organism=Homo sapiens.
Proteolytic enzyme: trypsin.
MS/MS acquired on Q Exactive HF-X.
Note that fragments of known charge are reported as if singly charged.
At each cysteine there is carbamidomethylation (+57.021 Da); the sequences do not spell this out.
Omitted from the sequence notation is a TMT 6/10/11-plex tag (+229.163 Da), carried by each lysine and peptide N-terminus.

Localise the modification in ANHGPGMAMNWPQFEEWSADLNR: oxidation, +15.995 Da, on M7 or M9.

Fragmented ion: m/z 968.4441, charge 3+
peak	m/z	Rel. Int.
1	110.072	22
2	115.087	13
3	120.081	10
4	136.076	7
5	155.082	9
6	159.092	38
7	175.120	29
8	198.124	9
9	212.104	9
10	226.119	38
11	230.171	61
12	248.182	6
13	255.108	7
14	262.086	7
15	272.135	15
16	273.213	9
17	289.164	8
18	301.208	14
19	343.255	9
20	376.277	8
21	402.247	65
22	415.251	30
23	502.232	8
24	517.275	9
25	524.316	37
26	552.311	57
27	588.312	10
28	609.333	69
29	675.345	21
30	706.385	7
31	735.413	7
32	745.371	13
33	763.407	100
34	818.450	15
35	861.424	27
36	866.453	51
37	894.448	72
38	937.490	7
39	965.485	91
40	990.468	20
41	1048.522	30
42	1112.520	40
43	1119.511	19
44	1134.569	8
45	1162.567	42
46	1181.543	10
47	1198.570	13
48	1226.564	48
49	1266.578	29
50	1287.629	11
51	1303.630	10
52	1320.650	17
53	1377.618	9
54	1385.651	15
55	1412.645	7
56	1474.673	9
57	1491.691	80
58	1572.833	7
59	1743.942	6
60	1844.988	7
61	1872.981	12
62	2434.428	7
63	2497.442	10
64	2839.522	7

The answer is M9, corresponding to ANHGPGMAM(+15.99)NWPQFEEWSADLNR. The ions b7 at 894.448 and b8 at 965.485 fit M9 and not M7.

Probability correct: 0.99
Peak labels:
  110.072 imm. H
  120.081 imm. F
  155.082 int. GP
  159.092 imm. W
  175.120 y1
  198.124 int. PQ-CO
  212.104 int. GPG
  226.119 int. PQ
  230.171 intact tag
  262.086 int. M(+15.99)N
  272.135 y2-NH3
  273.213 a1
  289.164 y2
  301.208 b1
  402.247 y3
  415.251 b2
  502.232 int. PQFE
  517.275 y4
  524.316 a3
  552.311 b3
  588.312 y5
  609.333 b4
  675.345 y6
  706.385 b5
  735.413 a6
  763.407 b6
  861.424 y7
  866.453 a7
  894.448 b7
  937.490 a8
  965.485 b8
  990.468 y8
  1048.522 b9-CH4SO
  1112.520 b9
  1119.511 y9
  1162.567 b10-CH4SO
  1198.570 a10
  1226.564 b10
  1266.578 y10
  1377.618 y11-NH3
  1412.645 b11
  1474.673 y12-NH3
  1491.691 y12